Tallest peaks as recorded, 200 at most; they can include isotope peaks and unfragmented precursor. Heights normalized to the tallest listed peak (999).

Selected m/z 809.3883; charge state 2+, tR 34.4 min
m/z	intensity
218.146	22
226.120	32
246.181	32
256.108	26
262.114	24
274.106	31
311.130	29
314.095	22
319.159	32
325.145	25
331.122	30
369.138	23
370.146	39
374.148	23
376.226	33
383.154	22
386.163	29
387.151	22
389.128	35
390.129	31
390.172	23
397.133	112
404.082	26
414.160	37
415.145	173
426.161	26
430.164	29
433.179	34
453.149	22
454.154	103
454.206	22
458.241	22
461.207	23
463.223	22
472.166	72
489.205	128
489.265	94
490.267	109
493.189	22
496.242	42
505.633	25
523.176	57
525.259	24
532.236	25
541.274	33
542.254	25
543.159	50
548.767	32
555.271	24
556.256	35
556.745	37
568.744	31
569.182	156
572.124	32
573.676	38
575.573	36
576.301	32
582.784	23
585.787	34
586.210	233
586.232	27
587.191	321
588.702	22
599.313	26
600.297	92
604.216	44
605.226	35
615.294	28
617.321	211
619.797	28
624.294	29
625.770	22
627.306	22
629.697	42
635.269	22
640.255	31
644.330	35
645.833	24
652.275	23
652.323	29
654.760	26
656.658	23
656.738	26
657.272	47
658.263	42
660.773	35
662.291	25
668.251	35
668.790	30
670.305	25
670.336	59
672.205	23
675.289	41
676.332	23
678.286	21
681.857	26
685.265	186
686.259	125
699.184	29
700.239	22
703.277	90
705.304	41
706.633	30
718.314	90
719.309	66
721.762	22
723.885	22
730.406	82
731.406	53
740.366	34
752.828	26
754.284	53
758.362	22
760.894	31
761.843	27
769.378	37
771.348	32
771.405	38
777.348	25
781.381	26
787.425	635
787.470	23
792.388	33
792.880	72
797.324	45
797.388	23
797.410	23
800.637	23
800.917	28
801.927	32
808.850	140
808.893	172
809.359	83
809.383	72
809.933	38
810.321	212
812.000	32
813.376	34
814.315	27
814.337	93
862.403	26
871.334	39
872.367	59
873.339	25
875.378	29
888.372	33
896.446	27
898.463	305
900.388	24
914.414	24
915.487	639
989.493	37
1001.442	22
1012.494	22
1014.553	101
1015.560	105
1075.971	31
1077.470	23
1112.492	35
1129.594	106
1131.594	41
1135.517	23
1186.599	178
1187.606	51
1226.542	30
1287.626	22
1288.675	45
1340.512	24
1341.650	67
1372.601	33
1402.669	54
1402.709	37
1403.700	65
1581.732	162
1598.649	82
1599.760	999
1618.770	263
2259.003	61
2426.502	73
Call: QSDTGDVQGLQNEVK (confidence 99%)
Modifications: none; Chemical formula: C65H108N20O28; Cleavages seen: 11 of 14; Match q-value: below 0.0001; Measured neutral mass: 1616.762 Da
Peak identities: 246.181 y2 | 314.095 b3-NH3 | 331.122 b3 | 389.128 int DTGD | 414.160 b4-H2O | 415.145 b4-NH3 | 458.241 y8++ | 472.166 b5-NH3 | 489.265 y4 | 586.210 b6-H2O | 587.191 b6-NH3 | 599.313 y5-H2O | 600.297 y5-NH3 | 604.216 b6 | 617.321 y5 | 644.330 y12++ | 675.289 a7 | 685.265 b7-H2O | 686.259 b7-NH3 | 703.277 b7 | 730.406 y6 | 731.406 y6 M+1 | 787.425 y7 | 809.383 precursor++ | 814.315 b8-NH3 | 871.334 b9-NH3 | 888.372 b9 | 898.463 y8-NH3 | 915.487 y8 | 1001.442 b10 | 1014.553 y9 | 1015.560 y9 M+1 | 1112.492 b11-NH3 | 1129.594 y10 | 1186.599 y11 | 1187.606 y11 M+1 | 1226.542 b12-NH3 | 1287.626 y12 | 1372.601 b13 | 1402.669 y13

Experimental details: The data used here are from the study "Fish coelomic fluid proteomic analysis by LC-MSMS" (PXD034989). The proteins were cleaved with trypsin. Spectra were acquired on timsTOF Pro.